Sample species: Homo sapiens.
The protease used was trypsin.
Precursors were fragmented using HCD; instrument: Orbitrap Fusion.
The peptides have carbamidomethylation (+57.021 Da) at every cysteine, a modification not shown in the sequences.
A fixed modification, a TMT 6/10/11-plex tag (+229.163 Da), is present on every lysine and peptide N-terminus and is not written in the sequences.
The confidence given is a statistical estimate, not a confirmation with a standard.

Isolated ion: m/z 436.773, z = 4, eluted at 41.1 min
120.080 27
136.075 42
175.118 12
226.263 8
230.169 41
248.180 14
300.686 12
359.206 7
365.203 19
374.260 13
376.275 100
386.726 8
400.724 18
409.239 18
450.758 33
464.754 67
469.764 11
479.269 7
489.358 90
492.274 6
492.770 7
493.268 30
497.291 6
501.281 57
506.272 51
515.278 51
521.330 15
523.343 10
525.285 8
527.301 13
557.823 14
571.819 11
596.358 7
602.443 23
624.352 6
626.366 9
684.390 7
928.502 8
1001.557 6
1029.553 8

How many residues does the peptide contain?
11 amino acid residues.

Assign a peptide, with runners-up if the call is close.
1. VRDEAQTLILK: high, 99%

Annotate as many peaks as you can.
230.169 = whole tag, 300.686 = b3^2, 365.203 = b4^2, 376.275 = y1, 400.724 = b5^2, 464.754 = b6^2, 489.358 = y2, 506.272 = b7-H2O^2, 515.278 = b7^2, 571.819 = b8^2, 602.443 = y3, 928.502 = b6, 1001.557 = a7, 1029.553 = b7

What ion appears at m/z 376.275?
The identity of the m/z 376.275 peak is y1: the last residue (K), charge 1+.

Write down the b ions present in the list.
b3, b4, b5, b6, b7 and b8.

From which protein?
Isoform 3 of CLIP-associating protein 2 (CLASP2, O75122-3), residues 107 to 117.

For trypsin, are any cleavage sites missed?
1 skipped, after R2.